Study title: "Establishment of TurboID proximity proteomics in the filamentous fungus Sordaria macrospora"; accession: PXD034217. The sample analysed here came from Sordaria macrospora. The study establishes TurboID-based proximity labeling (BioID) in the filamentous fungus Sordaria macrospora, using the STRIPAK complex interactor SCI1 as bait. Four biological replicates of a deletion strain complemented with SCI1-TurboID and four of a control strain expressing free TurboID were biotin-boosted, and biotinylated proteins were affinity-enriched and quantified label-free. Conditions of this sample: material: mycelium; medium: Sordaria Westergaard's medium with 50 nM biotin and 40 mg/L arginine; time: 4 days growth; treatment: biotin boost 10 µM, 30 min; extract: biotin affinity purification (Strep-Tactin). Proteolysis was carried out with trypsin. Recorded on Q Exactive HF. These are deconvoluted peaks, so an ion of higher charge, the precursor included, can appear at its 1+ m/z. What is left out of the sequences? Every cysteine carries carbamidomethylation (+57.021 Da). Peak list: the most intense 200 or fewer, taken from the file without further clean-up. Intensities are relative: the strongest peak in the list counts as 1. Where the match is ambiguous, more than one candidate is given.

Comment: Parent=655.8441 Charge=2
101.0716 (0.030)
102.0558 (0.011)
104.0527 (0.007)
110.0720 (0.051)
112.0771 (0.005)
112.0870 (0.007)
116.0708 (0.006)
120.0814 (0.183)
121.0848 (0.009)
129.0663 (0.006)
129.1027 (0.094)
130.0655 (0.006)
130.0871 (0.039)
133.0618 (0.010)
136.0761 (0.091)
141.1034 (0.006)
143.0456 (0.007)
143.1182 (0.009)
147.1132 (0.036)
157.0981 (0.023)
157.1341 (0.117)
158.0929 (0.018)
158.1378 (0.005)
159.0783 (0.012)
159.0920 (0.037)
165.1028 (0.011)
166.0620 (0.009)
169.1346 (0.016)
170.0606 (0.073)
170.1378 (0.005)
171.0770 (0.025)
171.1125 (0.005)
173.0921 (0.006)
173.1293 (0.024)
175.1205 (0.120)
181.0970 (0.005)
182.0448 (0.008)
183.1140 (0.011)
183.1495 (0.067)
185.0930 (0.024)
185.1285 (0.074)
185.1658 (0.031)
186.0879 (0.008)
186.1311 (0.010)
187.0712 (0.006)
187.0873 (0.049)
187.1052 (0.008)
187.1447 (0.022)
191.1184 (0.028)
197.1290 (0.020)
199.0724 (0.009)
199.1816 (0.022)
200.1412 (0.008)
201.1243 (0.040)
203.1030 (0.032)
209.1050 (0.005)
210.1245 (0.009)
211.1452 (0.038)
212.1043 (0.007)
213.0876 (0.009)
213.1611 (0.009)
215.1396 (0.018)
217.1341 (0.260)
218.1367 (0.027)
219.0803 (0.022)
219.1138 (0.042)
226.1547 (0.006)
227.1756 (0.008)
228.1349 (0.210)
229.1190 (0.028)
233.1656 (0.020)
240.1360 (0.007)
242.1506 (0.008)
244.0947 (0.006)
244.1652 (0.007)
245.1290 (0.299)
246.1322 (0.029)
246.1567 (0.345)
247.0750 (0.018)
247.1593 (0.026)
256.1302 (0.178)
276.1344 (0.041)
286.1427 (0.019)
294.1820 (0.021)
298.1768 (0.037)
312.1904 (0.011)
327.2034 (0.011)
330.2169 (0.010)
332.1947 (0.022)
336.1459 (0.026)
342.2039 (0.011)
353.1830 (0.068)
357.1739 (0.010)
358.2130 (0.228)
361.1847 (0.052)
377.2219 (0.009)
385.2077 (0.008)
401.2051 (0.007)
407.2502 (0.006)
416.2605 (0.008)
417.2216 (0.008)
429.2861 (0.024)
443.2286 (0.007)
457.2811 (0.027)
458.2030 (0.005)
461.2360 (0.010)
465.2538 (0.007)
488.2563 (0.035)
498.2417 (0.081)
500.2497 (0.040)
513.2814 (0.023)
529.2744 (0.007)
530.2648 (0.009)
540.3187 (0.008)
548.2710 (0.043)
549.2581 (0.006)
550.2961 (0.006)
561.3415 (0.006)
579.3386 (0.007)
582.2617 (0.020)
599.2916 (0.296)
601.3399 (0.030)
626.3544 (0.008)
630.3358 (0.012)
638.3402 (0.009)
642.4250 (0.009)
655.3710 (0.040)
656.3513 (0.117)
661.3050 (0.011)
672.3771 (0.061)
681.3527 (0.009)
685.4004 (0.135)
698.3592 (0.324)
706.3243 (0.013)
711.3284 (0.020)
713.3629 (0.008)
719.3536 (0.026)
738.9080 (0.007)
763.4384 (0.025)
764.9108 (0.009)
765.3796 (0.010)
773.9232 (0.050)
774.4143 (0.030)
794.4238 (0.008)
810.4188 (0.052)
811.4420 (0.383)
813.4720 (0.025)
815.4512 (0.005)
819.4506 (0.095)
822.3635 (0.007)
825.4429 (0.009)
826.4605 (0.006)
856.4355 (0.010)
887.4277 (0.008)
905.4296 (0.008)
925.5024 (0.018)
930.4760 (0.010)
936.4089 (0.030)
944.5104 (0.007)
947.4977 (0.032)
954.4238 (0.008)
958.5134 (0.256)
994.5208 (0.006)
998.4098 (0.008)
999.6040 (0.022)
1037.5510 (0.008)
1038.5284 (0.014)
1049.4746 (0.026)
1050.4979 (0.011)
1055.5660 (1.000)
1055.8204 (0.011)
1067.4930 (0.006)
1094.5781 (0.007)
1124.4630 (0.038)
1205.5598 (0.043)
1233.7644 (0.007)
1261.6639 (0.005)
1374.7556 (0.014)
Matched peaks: 175.1205 [y(1)], 246.1567 [y(2)], 361.1847 [y(3)], 498.2417 [y(4)], 599.2916 [y(5)], 698.3592 [y(6)], 811.4420 [y(7)], 958.5134 [y(8)], 1055.5660 [y(9)], 143.0456 [b(2)], 256.1302 [b(3)], 353.1830 [b(4)], 500.2497 [b(5)], 158.0929 [y(1)-NH3], 582.2617 [y(5)-NH3], 794.4238 [y(7)-NH3], 1037.5510 [y(9)-H2O], 228.1349 [a(3)], 143.1182 [int(GI-CO)], 159.0783 [int(DA-CO)], 171.1125 [int(GI)], 173.1293 [int(VT-CO)], 183.1140 [int(VT-H2O)], 183.1495 [int(IP-CO)], 185.1658 [int(LV-CO)], 187.0712 [int(DA)], 201.1243 [int(VT)], 211.1452 [int(IP)], 213.1611 [int(LV)], 217.1341 [int(PF-CO)], 245.1290 [int(PF)], 358.2130 [int(IPF)], 457.2811 [int(PFLV)], 110.0720 [Imm-H], 112.0870 [Imm-R-NH3], 120.0814 [Imm-F], 121.0848 [Imm-F isotope], 218.1367 [int(PF-CO) isotope], 246.1322 [int(PF) isotope], 247.1593 [y(2) isotope]
Candidate sequences:
1) (+27.99)-GGIPFLVTHDAR 0.85
Formula: C59H91N17O17
Monoisotopic mass: 1309.6779 Da
Matched intensity: 63%
Bond coverage: 10 of 11
Protein: 40S ribosomal protein S4 (SMACR_05267, A0A8S9A292)
Protein positions: 134-145
Order not fixed by the main ion series: G1-G2